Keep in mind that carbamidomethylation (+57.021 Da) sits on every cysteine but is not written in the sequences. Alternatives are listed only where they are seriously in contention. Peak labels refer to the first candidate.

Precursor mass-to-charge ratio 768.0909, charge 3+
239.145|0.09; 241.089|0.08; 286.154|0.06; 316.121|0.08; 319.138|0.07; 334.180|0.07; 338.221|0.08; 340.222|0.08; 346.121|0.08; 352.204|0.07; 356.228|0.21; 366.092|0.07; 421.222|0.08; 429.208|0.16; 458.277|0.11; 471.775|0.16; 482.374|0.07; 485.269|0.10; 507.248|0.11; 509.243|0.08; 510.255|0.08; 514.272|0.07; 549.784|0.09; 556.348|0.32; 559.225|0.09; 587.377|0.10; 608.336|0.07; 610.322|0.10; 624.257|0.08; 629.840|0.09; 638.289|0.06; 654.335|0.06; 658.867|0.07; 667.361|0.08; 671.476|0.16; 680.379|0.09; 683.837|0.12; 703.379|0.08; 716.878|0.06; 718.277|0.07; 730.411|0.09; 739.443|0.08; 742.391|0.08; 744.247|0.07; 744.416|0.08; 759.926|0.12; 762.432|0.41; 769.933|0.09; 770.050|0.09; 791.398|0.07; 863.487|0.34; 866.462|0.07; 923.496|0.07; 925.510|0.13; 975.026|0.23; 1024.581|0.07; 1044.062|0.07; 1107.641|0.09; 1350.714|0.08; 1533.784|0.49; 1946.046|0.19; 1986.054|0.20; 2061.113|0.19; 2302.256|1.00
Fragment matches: 739.443 y7, 925.510 y9, 1024.581 y10, 629.840 y12(2+), 923.496 y18(2+), 356.228 b3, 556.348 b5, 352.204 b6(2+), 1986.054 b19, 338.221 b3-18, 514.272 b10-17(2+), 680.379 b13-18(2+), 2302.256 prec
Best candidate: NKITVFNGLGSFVDATHIAVAK (probable, 90%)
Theoretical neutral mass: 2301.2481 Da; Precursor mass error: +1.2 ppm; Explained intensity: 30%; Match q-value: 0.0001; Precursor neutral mass: 2301.251 Da; Residues the ladder does not order: N1-I3, N7-G10, S11-F12, D14-A15, T16-A19, V20-K22

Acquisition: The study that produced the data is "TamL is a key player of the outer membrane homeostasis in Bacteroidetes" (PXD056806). The sample under study is from Flavobacterium johnsoniae. Recorded for this sample: medium: CYE medium. Enzyme: trypsin. MS used: timsTOF Pro.